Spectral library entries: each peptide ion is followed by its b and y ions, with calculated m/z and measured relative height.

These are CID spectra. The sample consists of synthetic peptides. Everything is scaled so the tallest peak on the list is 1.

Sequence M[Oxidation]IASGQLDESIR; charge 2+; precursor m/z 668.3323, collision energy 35
261.127/0.240 "b2"
288.203/0.040 "y2"
332.164/0.320 "b3"
375.235/0.140 "y3"
419.196/0.110 "b4"
430.727/0.010 "y7^2+"
459.238/0.010 "y8^2+"
476.217/0.040 "b5"
502.754/0.020 "y9^2+"
504.278/0.210 "y4"
538.273/0.070 "y10^2+"
594.815/0.020 "y11^2+"
604.276/0.150 "b6"
619.305/0.380 "y5"
717.360/0.110 "b7"
732.389/0.320 "y6"
832.387/0.110 "b8"
860.447/0.170 "y7"
917.469/0.460 "y8"
961.430/0.090 "b9"
1004.501/0.990 "y9"
1048.462/0.030 "b10"
1075.538/1.000 "y10"
1161.546/0.060 "b11"
1188.622/0.020 "y11"

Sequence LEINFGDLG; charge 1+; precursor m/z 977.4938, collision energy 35
356.218/0.032 "b3"
470.261/0.063 "b4"
508.240/0.095 "y5"
617.329/0.221 "b5"
622.283/0.168 "y6"
674.351/0.095 "b6"
735.367/0.168 "y7"
789.378/0.495 "b7"
902.462/1.000 "b8"

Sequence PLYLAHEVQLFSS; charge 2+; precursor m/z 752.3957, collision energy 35
340.150/0.034 "y3"
348.197/0.051 "b6^2+"
453.234/0.068 "y4"
526.282/0.305 "b9^2+"
565.796/0.068 "y10^2+"
581.293/0.102 "y5"
582.824/0.593 "b10^2+"
647.327/0.136 "y11^2+"
656.358/1.000 "b11^2+"
680.361/0.153 "y6"
695.388/0.373 "b6"
699.874/0.593 "b12^2+"
703.869/0.254 "y12^2+"
824.430/0.034 "b7"
923.499/0.169 "b8"
946.463/0.034 "y8"
1051.557/0.237 "b9"
1164.641/0.458 "b10"
1311.710/0.085 "b11"

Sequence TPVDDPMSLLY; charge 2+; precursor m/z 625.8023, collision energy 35
182.081/0.103 "y1"
295.165/0.308 "y2"
408.249/0.026 "y3"
413.203/0.026 "b4"
495.281/0.077 "y4"
528.230/0.051 "b5"
723.375/0.051 "y6"
756.323/0.128 "b7"
843.355/0.077 "b8"
956.439/1.000 "b9"
1069.523/0.667 "b10"

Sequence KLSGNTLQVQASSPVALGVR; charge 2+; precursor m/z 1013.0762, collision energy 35
329.218/0.030 "b3"
331.209/0.070 "y3"
386.240/0.020 "b4"
444.293/0.090 "y4"
500.283/0.040 "b5"
515.330/0.100 "y5"
592.343/0.020 "y12^2+"
601.330/0.040 "b6"
614.398/0.020 "y6"
656.373/0.020 "y13^2+"
657.854/0.020 "b13^2+"
706.381/0.010 "b14^2+"
711.451/0.410 "y7"
712.915/0.020 "y14^2+"
714.414/0.180 "b7"
755.915/0.010 "b15^2+"
798.483/0.360 "y8"
820.460/0.020 "y16^2+"
842.473/0.210 "b8"
847.975/0.040 "b17^2+"
848.971/0.030 "y17^2+"
876.486/0.020 "b18^2+"
885.515/0.620 "y9"
892.487/0.070 "y18^2+"
926.020/0.050 "b19^2+"
941.541/0.350 "b9"
949.029/0.340 "y19^2+"
956.552/0.850 "y10"
1069.600/0.210 "b10"
1084.611/1.000 "y11"
1140.637/0.190 "b11"
1183.679/0.870 "y12"
1227.669/0.130 "b12"
1311.738/0.660 "y13"
1314.701/0.150 "b13"
1424.822/0.240 "y14"
1510.822/0.080 "b15"
1525.870/0.110 "y15"
1581.859/0.040 "b16"
1639.913/0.060 "y16"
1694.944/0.110 "b17"
1696.934/0.070 "y17"
1783.966/0.070 "y18"
1851.033/0.080 "b19"

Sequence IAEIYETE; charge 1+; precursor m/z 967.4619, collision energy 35
314.171/0.062 "b3"
378.151/0.010 "y3"
427.255/0.104 "b4"
541.214/0.260 "y4"
590.318/0.323 "b5"
654.298/0.177 "y5"
719.361/1.000 "b6"
783.341/0.135 "y6"
820.409/0.865 "b7"
854.378/0.021 "y7"

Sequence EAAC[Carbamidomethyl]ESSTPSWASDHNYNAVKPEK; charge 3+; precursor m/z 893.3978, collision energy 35
272.124/0.020 "b3"
373.208/0.050 "y3"
432.155/0.020 "b4"
501.303/0.040 "y4"
561.197/0.040 "b5"
600.372/0.070 "y5"
648.229/0.030 "b6"
657.826/0.020 "y11^2+"
701.341/0.080 "y12^2+"
735.261/0.010 "b7"
736.860/0.090 "y13^2+"
785.452/0.030 "y7"
808.818/0.020 "b15^2+"
829.900/0.040 "y14^2+"
836.309/0.030 "b8"
865.839/0.010 "b16^2+"
873.416/0.060 "y15^2+"
921.942/0.960 "y16^2+"
948.515/0.020 "y8"
972.466/0.450 "y17^2+"
1015.982/0.550 "y18^2+"
1059.498/1.000 "y19^2+"
1062.558/0.010 "y9"
1089.445/0.020 "b20^2+"
1124.019/0.590 "y20^2+"
1199.617/0.030 "y10"
1204.035/0.250 "y21^2+"
1239.553/0.130 "y22^2+"

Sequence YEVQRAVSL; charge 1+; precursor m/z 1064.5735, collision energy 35
392.182/0.040 "b3"
520.240/0.030 "b4"
545.341/0.040 "y5"
673.399/0.030 "y6"
676.341/0.300 "b5"
747.378/0.090 "b6"
772.468/1.000 "y7"
846.447/0.150 "b7"
901.510/0.020 "y8"
933.479/0.160 "b8"

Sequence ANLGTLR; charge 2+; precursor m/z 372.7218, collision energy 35
175.119/0.040 "y1"
186.087/0.930 "b2"
280.182/0.070 "y5^2+"
288.203/0.080 "y2"
299.171/0.450 "b3"
337.203/0.070 "y6^2+"
356.193/0.110 "b4"
389.251/0.190 "y3"
446.272/1.000 "y4"
457.241/0.010 "b5"
559.356/0.650 "y5"
570.325/0.010 "b6"
673.399/0.010 "y6"

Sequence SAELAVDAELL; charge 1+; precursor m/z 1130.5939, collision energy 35
472.240/0.030 "b5"
571.309/0.070 "b6"
659.361/0.010 "y6"
686.336/0.050 "b7"
730.398/0.010 "y7"
757.373/0.090 "b8"
843.482/0.020 "y8"
886.415/0.560 "b9"
972.525/0.010 "y9"
999.499/1.000 "b10"

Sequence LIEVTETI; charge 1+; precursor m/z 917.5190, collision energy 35
356.218/0.110 "b3"
455.286/0.160 "b4"
463.240/0.090 "y4"
556.334/0.270 "b5"
562.308/0.120 "y5"
685.377/0.890 "b6"
691.351/0.160 "y6"
786.424/1.000 "b7"
804.435/0.160 "y7"

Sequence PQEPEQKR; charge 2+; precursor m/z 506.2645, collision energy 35
175.119/0.080 "y1"
226.119/0.380 "b2"
303.214/0.030 "y2"
329.188/0.020 "y5^2+"
355.161/0.500 "b3"
431.272/0.110 "y3"
457.738/0.120 "y7^2+"
560.315/0.020 "y4"
581.257/0.040 "b5"
657.368/1.000 "y5"
709.315/0.030 "b6"
786.410/0.610 "y6"
837.410/0.070 "b7"
914.469/0.040 "y7"

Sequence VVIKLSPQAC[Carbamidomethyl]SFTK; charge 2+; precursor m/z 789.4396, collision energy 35
312.228/0.055 "b3"
369.250/0.027 "b7^2+"
395.229/0.027 "y3"
433.279/0.041 "b8^2+"
440.323/0.096 "b4"
468.797/0.068 "b9^2+"
469.724/0.027 "y8^2+"
482.261/0.055 "y4"
513.240/0.041 "y9^2+"
548.813/0.027 "b10^2+"
553.407/0.288 "b5"
569.782/0.041 "y10^2+"
633.829/0.397 "y11^2+"
640.439/0.247 "b6"
642.292/0.096 "y5"
690.371/0.644 "y12^2+"
713.329/0.082 "y6"
716.387/0.041 "b13^2+"
737.492/0.041 "b7"
739.905/0.123 "y13^2+"
841.387/0.027 "y7"
865.551/0.041 "b8"
936.588/0.055 "b9"
938.440/0.671 "y8"
1025.472/1.000 "y9"
1096.618/0.027 "b10"
1138.556/0.726 "y10"
1183.650/0.014 "b11"
1266.651/0.123 "y11"
1330.719/0.027 "b12"
1379.735/0.027 "y12"
1431.766/0.041 "b13"